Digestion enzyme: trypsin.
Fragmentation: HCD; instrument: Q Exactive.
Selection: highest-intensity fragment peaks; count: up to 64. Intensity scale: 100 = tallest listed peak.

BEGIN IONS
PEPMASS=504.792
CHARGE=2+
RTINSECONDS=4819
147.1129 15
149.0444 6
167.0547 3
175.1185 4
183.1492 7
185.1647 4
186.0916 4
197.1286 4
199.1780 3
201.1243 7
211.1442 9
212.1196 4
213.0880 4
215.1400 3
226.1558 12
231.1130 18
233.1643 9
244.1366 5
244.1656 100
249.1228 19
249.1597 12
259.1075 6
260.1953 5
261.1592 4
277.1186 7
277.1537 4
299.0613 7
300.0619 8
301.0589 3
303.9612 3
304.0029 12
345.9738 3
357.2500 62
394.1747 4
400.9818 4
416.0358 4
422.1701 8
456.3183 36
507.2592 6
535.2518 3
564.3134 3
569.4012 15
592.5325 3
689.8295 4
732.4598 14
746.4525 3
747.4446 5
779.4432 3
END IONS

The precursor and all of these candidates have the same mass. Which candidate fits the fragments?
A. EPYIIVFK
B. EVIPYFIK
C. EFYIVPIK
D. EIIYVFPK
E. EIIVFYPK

Candidate C, EFYIVPIK. How many b and y ions does each candidate match? 1 for A, 2 for B, 7 for C, 2 for D and 2 for E.

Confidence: 0.99
Marked peaks:
147.1129 → y1+
249.1228 → a2+
259.1075 → b2-H2O+
260.1953 → y2+
277.1186 → b2+
357.2500 → y3+
422.1701 → b3-H2O+
456.3183 → y4+
535.2518 → b4-H2O+
569.4012 → y5+
732.4598 → y6+